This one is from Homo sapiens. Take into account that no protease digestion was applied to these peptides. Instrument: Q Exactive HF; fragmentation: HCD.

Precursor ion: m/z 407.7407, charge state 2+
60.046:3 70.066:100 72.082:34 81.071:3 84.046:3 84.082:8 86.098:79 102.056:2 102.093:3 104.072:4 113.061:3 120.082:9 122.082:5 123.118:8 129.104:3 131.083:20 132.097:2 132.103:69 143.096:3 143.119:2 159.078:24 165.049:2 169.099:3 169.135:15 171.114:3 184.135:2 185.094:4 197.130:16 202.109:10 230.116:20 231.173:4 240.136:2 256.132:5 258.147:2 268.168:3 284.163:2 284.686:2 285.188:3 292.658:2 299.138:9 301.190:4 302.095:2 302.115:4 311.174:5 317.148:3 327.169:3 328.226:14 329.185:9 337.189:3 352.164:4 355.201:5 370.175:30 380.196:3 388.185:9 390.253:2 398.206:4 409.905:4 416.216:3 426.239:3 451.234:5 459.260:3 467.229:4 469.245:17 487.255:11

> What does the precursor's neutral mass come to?
In daltons, 813.467, from (m/z − 1.00728) × 2.

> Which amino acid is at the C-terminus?
L/I, that is, leucine or isoleucine.

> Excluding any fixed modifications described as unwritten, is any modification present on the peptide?
No, none.

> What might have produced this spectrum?
SAAVSAPVL
Probability correct: 99%
Also possible: -

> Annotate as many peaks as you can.
132.103 y1 +L | 231.173 y2 +V | 328.226 y3 +P | 159.078 b2 +SA | 230.116 b3 +A | 329.185 b4 +V | 416.216 b5 +S | 487.255 b6 +A | 311.174 b4-18 | 398.206 b5-18 | 469.245 b6-18 | 60.046 a1 | 131.083 a2 | 301.190 a4 | 459.260 a6 | 143.119 int. AV-28 | 169.099 int. AP | 169.135 int. PV-28 | 171.114 int. AV | 197.130 int. PV | 240.136 int. AVS-18 | 256.132 int. SAP | 258.147 int. AVS | 268.168 int. APV | 355.201 int. VSAP | 70.066 immonium P | 72.082 immonium V | 86.098 immonium L/I

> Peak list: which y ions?
y1, y2 and y3.